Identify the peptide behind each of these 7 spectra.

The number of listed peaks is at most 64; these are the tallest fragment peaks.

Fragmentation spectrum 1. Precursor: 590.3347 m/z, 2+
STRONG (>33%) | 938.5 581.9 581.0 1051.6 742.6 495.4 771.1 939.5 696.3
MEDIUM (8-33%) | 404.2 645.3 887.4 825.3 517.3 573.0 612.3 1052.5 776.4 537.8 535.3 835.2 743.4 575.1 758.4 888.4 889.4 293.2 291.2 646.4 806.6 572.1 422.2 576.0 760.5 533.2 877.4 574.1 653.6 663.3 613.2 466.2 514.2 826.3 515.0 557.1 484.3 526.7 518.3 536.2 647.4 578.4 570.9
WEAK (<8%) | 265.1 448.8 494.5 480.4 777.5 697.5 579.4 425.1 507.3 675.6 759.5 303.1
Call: KILEYIESGK, 0.99
Assigned peaks:
y3+: 291.2
y5+: 533.2
y6+: 696.3
y7+: 825.3
y8+: 938.5
y9+: 1051.6
b4+: 484.3
b6+: 760.5
b4-H2O+: 466.2
parent-H2O++: 581.0
y6+ 13C: 697.5
y7+ 13C: 826.3
y8+ 13C: 939.5
y9+ 13C: 1052.5

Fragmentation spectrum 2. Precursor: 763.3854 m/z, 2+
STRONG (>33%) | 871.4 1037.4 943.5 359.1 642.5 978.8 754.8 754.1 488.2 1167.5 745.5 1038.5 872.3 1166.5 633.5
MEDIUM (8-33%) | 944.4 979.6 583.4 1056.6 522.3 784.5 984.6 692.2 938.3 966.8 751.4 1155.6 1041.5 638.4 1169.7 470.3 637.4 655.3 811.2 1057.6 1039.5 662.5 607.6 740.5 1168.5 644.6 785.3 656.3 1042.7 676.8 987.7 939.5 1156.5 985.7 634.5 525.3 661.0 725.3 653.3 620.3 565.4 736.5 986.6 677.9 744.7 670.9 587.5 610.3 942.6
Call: LEQNGISFDFLSR, 0.99
Assigned peaks:
y4+: 522.3
y5+: 637.4
y6+: 784.5
y7+: 871.4
y8+: 984.6
y9+: 1041.5
y10+: 1155.6
y11++: 642.5
b6+: 655.3
y5-NH3+: 620.3
b5-NH3+: 525.3
b6-NH3+: 638.4
parent-H2O++: 754.8
y6+ 13C: 785.3
y7+ 13C: 872.3
y8+ 13C: 985.7
y9+ 13C: 1042.7
y10+ 13C: 1156.5

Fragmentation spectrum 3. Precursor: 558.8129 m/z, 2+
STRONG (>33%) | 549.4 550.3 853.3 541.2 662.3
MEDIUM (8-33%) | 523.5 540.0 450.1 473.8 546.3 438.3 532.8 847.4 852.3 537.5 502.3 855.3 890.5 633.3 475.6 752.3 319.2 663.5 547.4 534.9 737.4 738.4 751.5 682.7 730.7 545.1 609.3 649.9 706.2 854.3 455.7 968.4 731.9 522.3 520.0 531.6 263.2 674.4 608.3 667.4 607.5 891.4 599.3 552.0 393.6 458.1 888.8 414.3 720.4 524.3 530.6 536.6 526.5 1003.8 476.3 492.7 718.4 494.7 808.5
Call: LGVNAVIMGSR, 0.99
Assigned peaks:
y3+: 319.2
y4+: 450.1
y6+: 662.3
y8+: 847.4
b7+: 667.4
b9+: 855.3
b5-NH3+: 438.3
parent-H2O++: 549.4
y6+ 13C: 663.5

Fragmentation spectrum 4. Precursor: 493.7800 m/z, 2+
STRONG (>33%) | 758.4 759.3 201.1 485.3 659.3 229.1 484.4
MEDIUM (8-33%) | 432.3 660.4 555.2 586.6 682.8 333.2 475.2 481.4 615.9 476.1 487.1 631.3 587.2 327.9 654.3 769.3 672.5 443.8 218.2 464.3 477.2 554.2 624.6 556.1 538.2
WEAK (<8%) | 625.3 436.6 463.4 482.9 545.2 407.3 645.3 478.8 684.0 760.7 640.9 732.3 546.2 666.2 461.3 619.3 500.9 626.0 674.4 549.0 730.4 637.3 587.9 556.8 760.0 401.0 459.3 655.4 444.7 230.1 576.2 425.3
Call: DIVNIVDAK, 0.99
Assigned peaks:
y2+: 218.2
y3+: 333.2
y4+: 432.3
y5+: 545.2
y6+: 659.3
y7+: 758.4
b2+: 229.1
b5+: 555.2
b6+: 654.3
b7+: 769.3
b5-NH3+: 538.2
b6-NH3+: 637.3
a2+: 201.1
parent-H2O++: 484.4
b5+ 13C: 556.1
b6+ 13C: 655.4
y6+ 13C: 660.4
y7+ 13C: 759.3

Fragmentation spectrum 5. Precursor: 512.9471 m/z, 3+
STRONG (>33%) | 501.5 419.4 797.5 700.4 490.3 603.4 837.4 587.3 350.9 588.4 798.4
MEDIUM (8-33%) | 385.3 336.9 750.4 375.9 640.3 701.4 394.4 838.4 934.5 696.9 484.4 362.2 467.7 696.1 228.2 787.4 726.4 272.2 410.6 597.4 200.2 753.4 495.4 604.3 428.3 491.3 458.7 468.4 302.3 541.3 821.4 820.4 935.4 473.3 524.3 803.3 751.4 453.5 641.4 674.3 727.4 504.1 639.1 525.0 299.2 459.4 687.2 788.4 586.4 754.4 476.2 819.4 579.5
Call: TKEDLISFIQTNK, 0.99
Assigned peaks:
y3+: 362.2
y4+: 490.3
y5+: 603.4
y5++: 302.3
y6+: 750.4
y6++: 375.9
y7+: 837.4
y7++: 419.4
y8++: 476.2
b5+: 587.3
b6+: 700.4
b6++: 350.9
b7+: 787.4
b7++: 394.4
b8+: 934.5
b8++: 467.7
b9++: 524.3
b11++: 639.1
b12++: 696.1
y5-NH3+: 586.4
b7-H2O++: 385.3
b10-H2O++: 579.5
y4+ 13C: 491.3
y5+ 13C: 604.3
b6+ 13C: 701.4
y6+ 13C: 751.4
b7+ 13C: 788.4
y7+ 13C: 838.4
b8+ 13C: 935.4

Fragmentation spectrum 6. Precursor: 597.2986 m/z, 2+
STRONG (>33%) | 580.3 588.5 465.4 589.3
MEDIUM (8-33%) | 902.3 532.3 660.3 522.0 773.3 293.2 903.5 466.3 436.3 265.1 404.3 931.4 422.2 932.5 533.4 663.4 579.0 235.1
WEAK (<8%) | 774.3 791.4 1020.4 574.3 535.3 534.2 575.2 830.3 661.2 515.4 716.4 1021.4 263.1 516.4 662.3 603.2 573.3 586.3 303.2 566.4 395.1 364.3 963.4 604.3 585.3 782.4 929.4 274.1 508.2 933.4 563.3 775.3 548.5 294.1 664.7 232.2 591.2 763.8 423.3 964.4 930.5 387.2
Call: VYTNIANNER, 0.99
Assigned peaks:
y4+: 532.3
y5+: 603.2
y6+: 716.4
y7+: 830.3
y8+: 931.4
b2+: 263.1
b3+: 364.3
b5+: 591.2
y5-H2O+: 585.3
y5-NH3+: 586.3
y5-H2O++: 293.2
b5-H2O+: 573.3
b5-NH3+: 574.3
a2+: 235.1
parent-H2O++: 588.5
y4+ 13C: 533.4

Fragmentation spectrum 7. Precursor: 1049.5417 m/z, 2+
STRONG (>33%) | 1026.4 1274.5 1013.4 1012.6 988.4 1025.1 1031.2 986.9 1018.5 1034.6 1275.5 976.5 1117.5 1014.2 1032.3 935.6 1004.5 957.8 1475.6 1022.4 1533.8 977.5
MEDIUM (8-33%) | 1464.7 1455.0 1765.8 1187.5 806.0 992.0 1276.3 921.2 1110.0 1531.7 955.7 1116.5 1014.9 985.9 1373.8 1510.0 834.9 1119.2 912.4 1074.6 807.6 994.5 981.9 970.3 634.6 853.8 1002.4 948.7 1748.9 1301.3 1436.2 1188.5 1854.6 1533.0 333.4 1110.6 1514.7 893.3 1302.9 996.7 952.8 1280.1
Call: EKPVIGTVSAAGPGTVGEDGTR, 0.99
Assigned peaks:
y3+: 333.4
y10+: 988.4
y12+: 1116.5
y13+: 1187.5
y14+: 1274.5
y15+: 1373.8
y17+: 1531.7
y20++: 921.2
b12+: 1110.6
b16+: 1464.7
b19+: 1765.8
y10-H2O+: 970.3
y17-NH3+: 1514.7
b8-NH3+: 807.6
b9-H2O+: 893.3
b19-NH3+: 1748.9
y13+ 13C: 1188.5
y14+ 13C: 1275.5

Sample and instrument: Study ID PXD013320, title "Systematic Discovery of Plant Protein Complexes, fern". Sample origin: Ceratopteris richardii. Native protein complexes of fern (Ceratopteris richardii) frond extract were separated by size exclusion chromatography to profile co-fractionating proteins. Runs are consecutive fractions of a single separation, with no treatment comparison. Digestion of the proteins employed trypsin. Instrument | Orbitrap Fusion. Fragment masses are of low resolution, good to about 0.5 m/z.